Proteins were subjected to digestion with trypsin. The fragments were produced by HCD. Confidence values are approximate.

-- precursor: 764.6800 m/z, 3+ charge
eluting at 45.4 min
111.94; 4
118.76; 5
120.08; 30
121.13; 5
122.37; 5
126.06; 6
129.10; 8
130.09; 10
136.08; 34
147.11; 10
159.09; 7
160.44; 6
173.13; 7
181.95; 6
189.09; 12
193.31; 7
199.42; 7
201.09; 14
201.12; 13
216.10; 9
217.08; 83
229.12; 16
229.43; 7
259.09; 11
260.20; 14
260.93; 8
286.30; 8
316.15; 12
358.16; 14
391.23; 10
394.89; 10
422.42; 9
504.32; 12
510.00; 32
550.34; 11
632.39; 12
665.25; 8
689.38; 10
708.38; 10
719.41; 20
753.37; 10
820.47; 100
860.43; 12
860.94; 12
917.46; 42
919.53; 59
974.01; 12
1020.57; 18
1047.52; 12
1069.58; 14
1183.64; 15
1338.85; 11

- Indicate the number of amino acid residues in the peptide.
  19 residues.

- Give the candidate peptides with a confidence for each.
  1. SEVEEWSDM[Oxidation]YTVTSQLMLK | very likely, 90%

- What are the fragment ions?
  m/z 147.11: y1
m/z 260.20: y2
m/z 391.23: y3
m/z 504.32: y4
m/z 632.39: y5
m/z 719.41: y6
m/z 820.47: y7
m/z 919.53: y8
m/z 1020.57: y9
m/z 1183.64: y10
m/z 217.08: b2
m/z 316.15: b3
m/z 129.10: y1-H2O
m/z 130.09: y1-NH3
m/z 189.09: a2
m/z 173.13: internal TV-CO
m/z 201.12: internal TV
m/z 216.10: internal SQ
m/z 229.12: internal EV
m/z 259.09: internal EE
m/z 358.16: internal EVE
m/z 136.08: Y immonium
m/z 159.09: W immonium

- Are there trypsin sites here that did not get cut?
  Missed cleavages: none.